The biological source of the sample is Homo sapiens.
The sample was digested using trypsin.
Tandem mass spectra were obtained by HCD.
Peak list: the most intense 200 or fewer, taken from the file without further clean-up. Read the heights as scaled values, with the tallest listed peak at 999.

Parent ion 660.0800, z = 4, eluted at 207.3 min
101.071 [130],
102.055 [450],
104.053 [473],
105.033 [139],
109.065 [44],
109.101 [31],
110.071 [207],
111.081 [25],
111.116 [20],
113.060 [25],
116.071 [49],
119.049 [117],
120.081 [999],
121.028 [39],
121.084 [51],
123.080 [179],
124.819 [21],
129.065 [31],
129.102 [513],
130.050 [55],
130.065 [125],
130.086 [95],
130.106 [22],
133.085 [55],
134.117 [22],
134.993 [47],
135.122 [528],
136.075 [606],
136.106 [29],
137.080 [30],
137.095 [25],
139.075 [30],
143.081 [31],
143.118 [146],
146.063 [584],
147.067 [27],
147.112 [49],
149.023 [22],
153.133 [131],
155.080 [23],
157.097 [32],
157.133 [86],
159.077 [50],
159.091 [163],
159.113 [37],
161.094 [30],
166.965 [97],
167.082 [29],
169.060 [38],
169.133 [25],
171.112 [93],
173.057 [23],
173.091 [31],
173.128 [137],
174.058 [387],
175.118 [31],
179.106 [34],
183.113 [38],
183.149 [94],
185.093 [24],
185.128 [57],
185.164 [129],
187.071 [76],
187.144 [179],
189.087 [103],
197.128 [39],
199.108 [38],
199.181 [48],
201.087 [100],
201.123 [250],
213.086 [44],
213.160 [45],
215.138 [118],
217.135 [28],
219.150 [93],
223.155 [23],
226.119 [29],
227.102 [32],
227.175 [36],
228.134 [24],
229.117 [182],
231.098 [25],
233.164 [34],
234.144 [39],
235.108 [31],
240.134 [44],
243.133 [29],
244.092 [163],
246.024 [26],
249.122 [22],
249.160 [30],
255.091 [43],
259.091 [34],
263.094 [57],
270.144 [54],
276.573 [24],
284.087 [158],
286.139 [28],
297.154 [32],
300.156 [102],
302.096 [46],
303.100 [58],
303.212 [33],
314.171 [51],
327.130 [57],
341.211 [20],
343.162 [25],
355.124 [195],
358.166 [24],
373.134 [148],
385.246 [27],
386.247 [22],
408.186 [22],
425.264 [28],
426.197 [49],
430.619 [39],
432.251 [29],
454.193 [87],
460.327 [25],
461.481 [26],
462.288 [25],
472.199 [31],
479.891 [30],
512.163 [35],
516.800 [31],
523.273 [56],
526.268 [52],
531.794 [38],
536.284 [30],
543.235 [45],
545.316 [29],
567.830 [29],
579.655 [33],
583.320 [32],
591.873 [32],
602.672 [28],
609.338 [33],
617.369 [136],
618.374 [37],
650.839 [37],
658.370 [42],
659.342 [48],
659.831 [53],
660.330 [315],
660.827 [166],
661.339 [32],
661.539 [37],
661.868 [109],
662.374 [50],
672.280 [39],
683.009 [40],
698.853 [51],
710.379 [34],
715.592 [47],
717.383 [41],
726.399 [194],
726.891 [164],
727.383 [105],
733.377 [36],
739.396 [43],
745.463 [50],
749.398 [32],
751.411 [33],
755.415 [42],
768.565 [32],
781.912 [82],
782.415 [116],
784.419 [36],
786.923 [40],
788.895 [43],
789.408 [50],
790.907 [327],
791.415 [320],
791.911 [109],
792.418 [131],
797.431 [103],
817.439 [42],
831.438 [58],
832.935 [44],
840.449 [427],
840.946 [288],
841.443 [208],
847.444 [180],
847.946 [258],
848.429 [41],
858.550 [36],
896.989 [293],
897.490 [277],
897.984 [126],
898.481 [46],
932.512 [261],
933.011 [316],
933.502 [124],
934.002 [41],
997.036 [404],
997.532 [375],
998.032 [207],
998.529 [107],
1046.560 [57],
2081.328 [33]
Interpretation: (+42.01)-MEGDAVEAIVEESETFIKGKERK, 0.99
Mass error: -3.6 ppm | Explained intensity: 50% | Backbone bonds with an ion: 16 of 22 | Taxon: Homo sapiens | Observed mass: 2636.291 Da
Peak labels: 102.055 [immonium E]; 104.053 [immonium M]; 120.081 [immonium F]; 121.084 [immonium F M+1]; 129.102 [y1-H2O]; 130.086 [y1-NH3]; 146.063 [a1]; 147.067 [a1 M+1]; 147.112 [y1]; 174.058 [b1]; 244.092 [GDA internal]; 249.160 [y6+++]; 284.087 [EGD-H2O internal]; 286.139 [DAV internal]; 300.156 [AVE internal]; 302.096 [EGD internal]; 303.100 [b2]; 303.212 [y2]; 314.171 [EAI internal]; 343.162 [GDAV internal]; 373.134 [EGDA internal]; 432.251 [y3]; 545.316 [y9-NH3++]; 617.369 [y5]; 618.374 [y5 M+1]; 661.868 [y11++]; 662.374 [y11++ M+1]; 717.383 [y12-H2O++]; 726.399 [y12++]; 745.463 [y6]; 781.912 [y13-H2O++]; 782.415 [y13-NH3++]; 790.907 [y13++]; 791.415 [y13++ M+1]; 791.911 [y13++ M+2]; 792.418 [y13++ M+3]; 831.438 [y14-H2O++]; 840.449 [y14++]; 840.946 [y14++ M+1]; 841.443 [y14++ M+2]; 858.550 [y7]; 896.989 [y15++]; 897.490 [y15++ M+1]; 897.984 [y15++ M+2]; 898.481 [y15++ M+3]; 932.512 [y16++]; 933.011 [y16++ M+1]; 997.036 [y17++]; 997.532 [y17++ M+1]; 998.032 [y17++ M+2]; 998.529 [y17++ M+3]; 1046.560 [y18++]